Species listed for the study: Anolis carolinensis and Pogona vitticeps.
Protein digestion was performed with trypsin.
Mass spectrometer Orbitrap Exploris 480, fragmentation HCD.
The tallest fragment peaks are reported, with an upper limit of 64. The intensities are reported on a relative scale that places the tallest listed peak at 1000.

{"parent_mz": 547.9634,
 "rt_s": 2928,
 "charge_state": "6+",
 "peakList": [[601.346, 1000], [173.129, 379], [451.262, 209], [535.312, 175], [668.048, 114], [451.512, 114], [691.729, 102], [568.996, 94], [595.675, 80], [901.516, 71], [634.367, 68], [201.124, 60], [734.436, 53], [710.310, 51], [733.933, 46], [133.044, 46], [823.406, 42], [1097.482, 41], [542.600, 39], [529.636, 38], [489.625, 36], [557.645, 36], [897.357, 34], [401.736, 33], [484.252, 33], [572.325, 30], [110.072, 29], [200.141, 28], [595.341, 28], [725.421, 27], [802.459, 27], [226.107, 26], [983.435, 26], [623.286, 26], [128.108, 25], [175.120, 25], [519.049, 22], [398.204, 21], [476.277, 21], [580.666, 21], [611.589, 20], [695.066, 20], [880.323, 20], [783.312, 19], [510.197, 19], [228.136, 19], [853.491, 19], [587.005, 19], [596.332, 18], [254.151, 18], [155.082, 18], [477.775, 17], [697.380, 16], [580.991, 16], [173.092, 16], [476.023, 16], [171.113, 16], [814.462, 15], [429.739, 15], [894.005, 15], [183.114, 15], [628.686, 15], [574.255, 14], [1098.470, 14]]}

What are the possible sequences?
SIQDHEIC(cam)NLATVPTHGVVTRPERAQVVR
Reliability: 0.99

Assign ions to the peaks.
175.120 (y1); 477.775 (y8++); 733.933 (y13++); 489.625 (y13+++); 802.459 (y14++); 535.312 (y14+++); 568.996 (y15+++); 901.516 (y16++); 601.346 (y16+++); 634.367 (y17+++); 668.048 (y18+++); 691.729 (y19+++); 201.124 (b2); 710.310 (b6); 823.406 (b7); 983.435 (b8); 1097.482 (b9); 725.421 (y13-NH3++); 183.114 (b2-H2O); 173.129 (a2); 155.082 (internal AT-H2O); 173.092 (internal AT); 200.141 (internal NL-CO); 228.136 (internal NL); 484.252 (internal TRPE); 510.197 (internal QDHE); 110.072 (imm. H); 133.044 (imm. C(cam)); 734.436 (y13++ M+1)